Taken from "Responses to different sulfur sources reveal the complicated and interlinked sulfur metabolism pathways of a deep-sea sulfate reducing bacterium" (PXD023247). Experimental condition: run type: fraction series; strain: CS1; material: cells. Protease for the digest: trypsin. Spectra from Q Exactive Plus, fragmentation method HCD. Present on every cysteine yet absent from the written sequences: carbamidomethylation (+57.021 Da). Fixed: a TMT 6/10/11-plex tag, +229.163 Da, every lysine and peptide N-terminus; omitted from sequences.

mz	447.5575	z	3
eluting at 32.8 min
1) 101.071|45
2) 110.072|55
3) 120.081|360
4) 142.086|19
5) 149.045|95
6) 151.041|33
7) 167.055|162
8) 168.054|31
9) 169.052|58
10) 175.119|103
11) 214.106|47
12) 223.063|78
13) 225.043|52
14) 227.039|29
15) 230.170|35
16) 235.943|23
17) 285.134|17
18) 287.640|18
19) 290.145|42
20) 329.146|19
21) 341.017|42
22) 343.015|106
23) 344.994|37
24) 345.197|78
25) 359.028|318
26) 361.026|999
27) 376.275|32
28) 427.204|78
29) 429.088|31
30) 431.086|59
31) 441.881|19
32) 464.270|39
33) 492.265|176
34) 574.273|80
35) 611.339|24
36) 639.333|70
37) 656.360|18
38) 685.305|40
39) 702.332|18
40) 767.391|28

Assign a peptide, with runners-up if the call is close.
DFFQFHDR
Certainty: almost certain

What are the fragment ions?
{"imm(Q)": 101.071, "imm(H)": 110.072, "imm(F)": 120.081, "y1+": 175.119, "y3++": 214.106, "cleaved tag": 230.170, "y4++": 287.640, "y2+": 290.145, "b1+": 345.197, "y3+": 427.204, "precursor-NH3+++": 441.881, "a2+": 464.270, "b2+": 492.265, "y4+": 574.273, "a3+": 611.339, "b3+": 639.333, "y5-NH3+": 685.305, "y5+": 702.332, "b4+": 767.391}

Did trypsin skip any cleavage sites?
There are none.

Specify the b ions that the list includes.
b1, b2, b3 and b4.

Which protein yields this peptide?
Probable periplasmic serine endoprotease DegP-like (DQK91_06545, A0A6P1ZJX4), residues 74 to 81.